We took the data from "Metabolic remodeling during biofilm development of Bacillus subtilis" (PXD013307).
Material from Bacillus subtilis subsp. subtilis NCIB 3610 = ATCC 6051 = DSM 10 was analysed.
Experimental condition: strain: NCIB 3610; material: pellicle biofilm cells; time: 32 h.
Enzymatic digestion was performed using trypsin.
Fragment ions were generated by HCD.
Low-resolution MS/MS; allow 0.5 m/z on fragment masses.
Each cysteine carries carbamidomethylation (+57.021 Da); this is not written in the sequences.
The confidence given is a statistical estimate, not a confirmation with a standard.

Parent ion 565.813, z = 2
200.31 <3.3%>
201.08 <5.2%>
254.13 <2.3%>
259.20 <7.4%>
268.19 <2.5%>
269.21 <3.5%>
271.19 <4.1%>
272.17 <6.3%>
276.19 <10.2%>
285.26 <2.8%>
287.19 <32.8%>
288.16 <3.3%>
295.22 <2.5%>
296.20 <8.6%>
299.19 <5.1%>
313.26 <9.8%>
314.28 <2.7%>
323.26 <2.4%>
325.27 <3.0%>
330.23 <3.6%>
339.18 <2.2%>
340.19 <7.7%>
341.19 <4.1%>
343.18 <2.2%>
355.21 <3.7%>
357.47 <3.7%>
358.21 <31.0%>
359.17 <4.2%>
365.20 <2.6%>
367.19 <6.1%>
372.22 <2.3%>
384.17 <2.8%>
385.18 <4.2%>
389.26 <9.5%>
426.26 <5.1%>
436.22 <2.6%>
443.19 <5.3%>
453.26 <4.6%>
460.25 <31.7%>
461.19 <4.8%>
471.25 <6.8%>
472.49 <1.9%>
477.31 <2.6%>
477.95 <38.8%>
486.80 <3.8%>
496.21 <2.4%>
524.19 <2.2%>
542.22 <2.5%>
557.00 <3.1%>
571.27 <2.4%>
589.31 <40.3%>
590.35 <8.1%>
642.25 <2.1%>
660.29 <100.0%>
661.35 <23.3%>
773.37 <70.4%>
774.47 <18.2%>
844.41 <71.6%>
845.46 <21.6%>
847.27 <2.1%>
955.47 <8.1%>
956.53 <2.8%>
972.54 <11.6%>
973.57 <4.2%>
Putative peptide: SAQALAEAITR (almost certain, 99%)
Modifications: none | Explained intensity: 82% | Backbone bonds with an ion: 9 of 10 | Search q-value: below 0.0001 | Protein match: Putative teichuronic acid biosynthesis glycosyltransferase TuaC (tuaC, O32272) | Protein positions: 335-345 | Organism: Bacillus subtilis | Observed mass: 1129.611 Da | Order not fixed by the main ion series: S1-A2
Fragment annotation: {"y2": 276.19, "y3": 389.26, "y4": 460.25, "y5": 589.31, "y6": 660.29, "y7": 773.37, "y8": 844.41, "y9": 972.54, "y9^2": 486.80, "b3": 287.19, "b4": 358.21, "b5": 471.25, "b6": 542.22, "b10": 956.53, "y3-17": 372.22, "y5-18": 571.27, "y9-17": 955.47, "y9-18^2": 477.95, "b3-18": 269.21, "b4-18": 340.19, "b5-18": 453.26, "b6-18": 524.19, "a4": 330.23, "b4 13C": 359.17, "y4 13C": 461.19, "y5 13C": 590.35, "y6 13C": 661.35, "y7 13C": 774.47, "y8 13C": 845.46, "y9 13C": 973.57}